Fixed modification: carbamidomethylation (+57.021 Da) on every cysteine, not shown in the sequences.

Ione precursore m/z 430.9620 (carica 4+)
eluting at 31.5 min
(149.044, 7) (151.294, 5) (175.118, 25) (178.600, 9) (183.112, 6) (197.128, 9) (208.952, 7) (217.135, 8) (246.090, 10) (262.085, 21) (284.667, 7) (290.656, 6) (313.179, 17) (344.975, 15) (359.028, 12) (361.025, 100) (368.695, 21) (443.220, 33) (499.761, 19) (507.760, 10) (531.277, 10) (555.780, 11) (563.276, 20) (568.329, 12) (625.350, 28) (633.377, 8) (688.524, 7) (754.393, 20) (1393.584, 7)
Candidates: {"M(+15.99)NSVFQIMEGHQKR": "very high"}
Modified residues: oxidation on M1; Calculated monoisotopic mass: 1719.8185 Da; Error: +0.2 ppm; Intensity explained: 43%; Bonds covered: 7 of 13; Measured neutral mass: 1719.819 Da
Ion assignments:
(149.044, 7)(n/a) (151.294, 5)(n/a) (175.118, 25)(y(1)) (178.600, 9)(n/a) (183.112, 6)(n/a) (197.128, 9)(n/a) (208.952, 7)(n/a) (217.135, 8)(n/a) (246.090, 10)(n/a) (262.085, 21)(b(2)) (284.667, 7)(y(4)²⁺) (290.656, 6)(n/a) (313.179, 17)(y(5)²⁺) (344.975, 15)(n/a) (359.028, 12)(n/a) (361.025, 100)(n/a) (368.695, 21)(y(6)-H2O²⁺) (443.220, 33)(y(7)²⁺) (499.761, 19)(y(8)²⁺) (507.760, 10)(n/a) (531.277, 10)(n/a) (555.780, 11)(n/a) (563.276, 20)(n/a) (568.329, 12)(y(4)) (625.350, 28)(y(5)) (633.377, 8)(n/a) (688.524, 7)(n/a) (754.393, 20)(y(6)) (1393.584, 7)(n/a)

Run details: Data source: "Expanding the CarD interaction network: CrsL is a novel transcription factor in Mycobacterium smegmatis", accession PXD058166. The material is from Mycolicibacterium smegmatis. The protease here was trypsin. Acquisition details: instrument Orbitrap Fusion Lumos, fragmentation HCD.